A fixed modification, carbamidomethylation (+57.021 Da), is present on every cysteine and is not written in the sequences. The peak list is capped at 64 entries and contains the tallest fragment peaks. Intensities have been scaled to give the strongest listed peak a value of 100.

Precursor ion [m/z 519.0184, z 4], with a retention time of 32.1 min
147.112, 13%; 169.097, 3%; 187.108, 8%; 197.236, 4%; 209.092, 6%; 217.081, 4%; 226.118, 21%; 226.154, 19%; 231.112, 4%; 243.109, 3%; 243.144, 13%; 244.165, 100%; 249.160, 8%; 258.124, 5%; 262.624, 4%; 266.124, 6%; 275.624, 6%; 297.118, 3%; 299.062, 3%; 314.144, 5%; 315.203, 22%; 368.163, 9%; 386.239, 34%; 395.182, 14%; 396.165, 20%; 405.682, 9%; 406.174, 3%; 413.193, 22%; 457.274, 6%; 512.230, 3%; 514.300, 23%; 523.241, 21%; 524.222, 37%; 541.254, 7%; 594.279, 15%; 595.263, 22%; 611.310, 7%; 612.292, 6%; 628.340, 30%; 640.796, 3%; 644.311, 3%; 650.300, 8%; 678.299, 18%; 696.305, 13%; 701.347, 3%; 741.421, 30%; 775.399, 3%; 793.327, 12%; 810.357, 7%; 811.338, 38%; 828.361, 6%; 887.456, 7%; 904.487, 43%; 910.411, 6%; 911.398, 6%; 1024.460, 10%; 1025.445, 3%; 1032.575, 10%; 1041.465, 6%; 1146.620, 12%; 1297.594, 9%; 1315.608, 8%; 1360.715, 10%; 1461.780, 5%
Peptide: QFHQATDVNKYINGAAAPK
Certainty: near certain, 99%
PTMs: none; Molecular formula: C92H141N27O28; Monoisotopic mass: 2072.0439 Da; Matched intensity: 83%; From protein: Nucleoporin POM33 (SMACR_00774, A0A8S8ZVA8); Residues: 265-283; Precursor neutral mass: 2072.044 Da; Order taken from the database: Q1-H3
Matched peaks:
* 147.11 = y1
* 244.17 = y2
* 315.20 = y3
* 386.24 = y4
* 457.27 = y5
* 514.30 = y6
* 628.34 = y7
* 741.42 = y8
* 904.49 = y9
* 1032.58 = y10
* 1146.62 = y11
* 1360.72 = y13
* 1461.78 = y14
* 413.19 = b3
* 541.25 = b4
* 612.29 = b5
* 828.36 = b7
* 1041.47 = b9
* 226.15 = y2-H2O
* 611.31 = y7-NH3
* 887.46 = y9-NH3
* 258.12 = b2-H2O
* 395.18 = b3-H2O
* 396.17 = b3-NH3
* 523.24 = b4-H2O
* 524.22 = b4-NH3
* 594.28 = b5-H2O
* 595.26 = b5-NH3
* 696.31 = b6-NH3
* 810.36 = b7-H2O
* 811.34 = b7-NH3
* 405.68 = b7-H2O²⁺
* 406.17 = b7-NH3²⁺
* 910.41 = b8-NH3
* 1024.46 = b9-NH3
* 512.23 = b9-H2O²⁺
* 1315.61 = b11-NH3
* 169.10 = internal-AP
* 217.08 = internal-TD
* 243.11 = internal-NGA
* 243.14 = internal-NK
* 266.12 = internal-HQ
* 314.14 = internal-NGAA

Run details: Sample organism: Sordaria macrospora. The sample: strain: R19027 (wild type); genotype: wild type; genome: PRJNA391581; material: mycelium; time: 7 days; medium: BMM liquid medium; method: trypsin digestion, pH 8. Digestion was done with trypsin.